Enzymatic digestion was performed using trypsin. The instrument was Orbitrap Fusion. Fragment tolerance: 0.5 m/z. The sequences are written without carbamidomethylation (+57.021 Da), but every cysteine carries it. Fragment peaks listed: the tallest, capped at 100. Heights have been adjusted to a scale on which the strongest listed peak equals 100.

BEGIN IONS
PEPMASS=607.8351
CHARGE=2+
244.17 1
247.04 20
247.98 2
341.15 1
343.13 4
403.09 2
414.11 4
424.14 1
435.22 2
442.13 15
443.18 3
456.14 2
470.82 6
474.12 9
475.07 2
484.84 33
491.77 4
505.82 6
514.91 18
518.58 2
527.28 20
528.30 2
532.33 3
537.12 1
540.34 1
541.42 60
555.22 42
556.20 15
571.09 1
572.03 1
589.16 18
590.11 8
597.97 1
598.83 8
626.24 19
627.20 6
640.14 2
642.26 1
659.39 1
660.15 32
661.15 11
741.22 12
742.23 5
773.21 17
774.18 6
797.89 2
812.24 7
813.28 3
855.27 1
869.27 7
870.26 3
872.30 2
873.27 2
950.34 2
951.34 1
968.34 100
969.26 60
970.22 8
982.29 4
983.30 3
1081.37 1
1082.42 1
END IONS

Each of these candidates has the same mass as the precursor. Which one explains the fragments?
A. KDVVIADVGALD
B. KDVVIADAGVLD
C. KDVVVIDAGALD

KDVVIADAGVLD, labeled B. Ion matches (b and y): 16 for A, 20 for B and 10 for C.

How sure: 0.99
Peak labels:
y2: 247.04
b3: 343.13
y4: 403.09
a4: 414.11
b4: 442.13
b4 13C: 443.18
y5-H2O: 456.14
y5: 474.12
y5 13C: 475.07
b10^2: 484.84
a5: 527.28
b11^2: 541.42
b5: 555.22
b5 13C: 556.20
y6: 589.16
y6 13C: 590.11
precursor-H2O^2: 598.83
b6: 626.24
b6 13C: 627.20
y7: 660.15
y7 13C: 661.15
b7: 741.22
b7 13C: 742.23
y8: 773.21
y8 13C: 774.18
b8: 812.24
b8 13C: 813.28
b9: 869.27
b9 13C: 870.26
y9: 872.30
b10: 968.34
b10 13C: 969.26